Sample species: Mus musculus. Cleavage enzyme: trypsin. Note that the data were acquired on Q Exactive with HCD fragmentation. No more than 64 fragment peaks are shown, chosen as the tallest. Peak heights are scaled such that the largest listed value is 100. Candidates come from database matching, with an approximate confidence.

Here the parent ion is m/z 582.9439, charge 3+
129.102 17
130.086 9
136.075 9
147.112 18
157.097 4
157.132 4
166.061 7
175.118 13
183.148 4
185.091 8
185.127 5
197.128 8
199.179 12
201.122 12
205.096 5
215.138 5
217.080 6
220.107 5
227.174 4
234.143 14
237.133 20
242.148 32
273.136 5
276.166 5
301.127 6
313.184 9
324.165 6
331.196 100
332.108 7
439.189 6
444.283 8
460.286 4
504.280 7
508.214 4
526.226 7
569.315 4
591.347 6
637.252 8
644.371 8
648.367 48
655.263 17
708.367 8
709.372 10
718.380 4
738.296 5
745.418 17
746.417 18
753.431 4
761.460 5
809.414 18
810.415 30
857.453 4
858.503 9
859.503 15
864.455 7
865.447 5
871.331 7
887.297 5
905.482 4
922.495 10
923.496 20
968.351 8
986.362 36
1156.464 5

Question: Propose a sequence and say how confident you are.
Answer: VHSDSETDDIGFIPSK
Conf.: confident

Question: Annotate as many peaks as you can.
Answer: y1+ at 147.112; y2+ at 234.143; y3+ at 331.196; y4+ at 444.283; y5+ at 591.347; y6+ at 648.367; y7+ at 761.460; b2+ at 237.133; b3+ at 324.165; b4+ at 439.189; b5+ at 526.226; b6+ at 655.263; b8+ at 871.331; b9+ at 986.362; b11+ at 1156.464; y1-H2O+ at 129.102; y1-NH3+ at 130.086; y3-H2O+ at 313.184; y3-H2O++ at 157.097; b5-H2O+ at 508.214; b6-H2O+ at 637.252; b7-H2O+ at 738.296; b9-H2O+ at 968.351; internal PS at 185.091; internal GF at 205.096; internal SE at 217.080; internal DSE at 332.108
Probable second peptide in the scan: GAILTTM(+15.99)LATR, 2+, precursor 582.33. Ions: y1+ at 175.118; b3+ at 242.148; y2+ at 276.166; y4+ at 460.286; y6+ at 708.367; y7+ at 809.414; y8+ at 922.495